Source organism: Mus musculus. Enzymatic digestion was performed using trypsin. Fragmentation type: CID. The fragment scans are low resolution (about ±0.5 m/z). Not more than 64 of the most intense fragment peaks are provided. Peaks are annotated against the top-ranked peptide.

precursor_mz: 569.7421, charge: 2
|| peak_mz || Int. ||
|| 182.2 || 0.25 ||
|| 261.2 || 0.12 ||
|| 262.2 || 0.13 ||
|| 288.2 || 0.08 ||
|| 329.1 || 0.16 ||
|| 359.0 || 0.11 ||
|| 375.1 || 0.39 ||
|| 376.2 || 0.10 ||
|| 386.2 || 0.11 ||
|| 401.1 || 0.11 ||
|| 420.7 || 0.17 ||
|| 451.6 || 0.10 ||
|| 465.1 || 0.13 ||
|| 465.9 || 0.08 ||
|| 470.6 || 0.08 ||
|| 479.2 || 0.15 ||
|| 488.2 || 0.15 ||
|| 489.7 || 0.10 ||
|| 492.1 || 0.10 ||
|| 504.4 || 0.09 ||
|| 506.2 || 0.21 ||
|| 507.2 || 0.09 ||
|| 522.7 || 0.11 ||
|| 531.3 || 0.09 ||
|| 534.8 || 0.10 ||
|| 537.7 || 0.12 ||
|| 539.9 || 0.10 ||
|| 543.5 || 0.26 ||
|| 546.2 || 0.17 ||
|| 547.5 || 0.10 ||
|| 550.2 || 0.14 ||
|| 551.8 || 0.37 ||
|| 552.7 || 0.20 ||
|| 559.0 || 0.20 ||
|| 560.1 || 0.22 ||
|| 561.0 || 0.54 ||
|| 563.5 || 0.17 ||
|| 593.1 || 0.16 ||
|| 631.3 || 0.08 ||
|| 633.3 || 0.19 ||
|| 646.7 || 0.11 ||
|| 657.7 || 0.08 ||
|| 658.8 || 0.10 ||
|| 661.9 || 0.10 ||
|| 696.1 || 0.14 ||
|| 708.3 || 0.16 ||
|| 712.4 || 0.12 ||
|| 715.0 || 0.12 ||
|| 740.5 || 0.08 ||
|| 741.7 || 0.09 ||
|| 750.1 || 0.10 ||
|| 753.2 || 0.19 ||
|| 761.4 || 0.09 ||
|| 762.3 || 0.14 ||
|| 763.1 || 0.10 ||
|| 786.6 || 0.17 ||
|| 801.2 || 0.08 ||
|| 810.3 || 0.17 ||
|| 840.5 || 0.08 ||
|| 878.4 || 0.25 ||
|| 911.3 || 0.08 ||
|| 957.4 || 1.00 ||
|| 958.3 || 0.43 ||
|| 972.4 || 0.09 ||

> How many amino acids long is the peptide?
The peptide is 8 residues long.

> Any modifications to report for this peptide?
Yes, this peptide carries carbamidomethylation on C5.

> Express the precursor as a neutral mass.
1137.470 Da, obtained as 2 × (m/z − 1.00728).

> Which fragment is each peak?
288.2 b4-H2O^2 | 329.1 y2 | 386.2 y3 | 488.2 b3-H2O | 506.2 b3 | 507.2 b3 isotope | 546.2 y4 | 561.0 parent-H2O^2 | 633.3 y5 | 810.3 b6 | 957.4 b7 | 958.3 b7 isotope

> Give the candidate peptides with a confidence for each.
RYWSC(+57.02)GFY
How sure: confident
Other possibilities: none in contention

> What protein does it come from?
Keratin associated protein 20-23 (krtap20-23, A0A087WPH4), residues 67 to 74 (other genes whose proteins hold it: 3).